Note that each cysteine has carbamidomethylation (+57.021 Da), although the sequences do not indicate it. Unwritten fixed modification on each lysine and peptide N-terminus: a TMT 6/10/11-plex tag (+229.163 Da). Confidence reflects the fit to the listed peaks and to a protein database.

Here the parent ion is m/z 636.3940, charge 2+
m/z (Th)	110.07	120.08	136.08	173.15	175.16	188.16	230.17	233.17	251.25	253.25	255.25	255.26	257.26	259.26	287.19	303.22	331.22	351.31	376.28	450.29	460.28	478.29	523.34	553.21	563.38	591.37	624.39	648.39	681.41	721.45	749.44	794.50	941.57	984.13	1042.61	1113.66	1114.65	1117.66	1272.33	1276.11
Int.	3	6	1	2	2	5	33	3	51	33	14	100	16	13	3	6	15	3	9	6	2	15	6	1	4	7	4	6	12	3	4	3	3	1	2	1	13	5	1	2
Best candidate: TFIGTFK
Estimated confidence: 99%
Other candidates: none found
Mods: only the fixed ones; Precursor mass error: +3.4 ppm; Bonds covered: 6 of 6; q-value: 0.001; From protein: Sm protein B (MGAL_10B064385, A0A8B6BQ12); Species: Mytilus galloprovincialis; Stretches of unproven order: none
Labelled peaks: 120.08 [F immonium] | 230.17 [intact tag] | 303.22 [a1] | 331.22 [b1] | 376.28 [y1] | 450.29 [a2] | 460.28 [b2-H2O] | 478.29 [b2] | 523.34 [y2] | 563.38 [a3] | 591.37 [b3] | 624.39 [y3] | 648.39 [b4] | 681.41 [y4] | 721.45 [a5] | 749.44 [b5] | 794.50 [y5] | 941.57 [y6]

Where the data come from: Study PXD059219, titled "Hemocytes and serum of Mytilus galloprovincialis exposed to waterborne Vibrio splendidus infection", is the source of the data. Taxon: Mytilus galloprovincialis. Sample details: run type: fraction series; material: hemocytes; tmt mix: 5 control and 5 Vibrio splendidus infected pools; fraction: high pH fraction 8. The proteins were cleaved with trypsin. MS/MS acquired on LTQ Orbitrap Elite.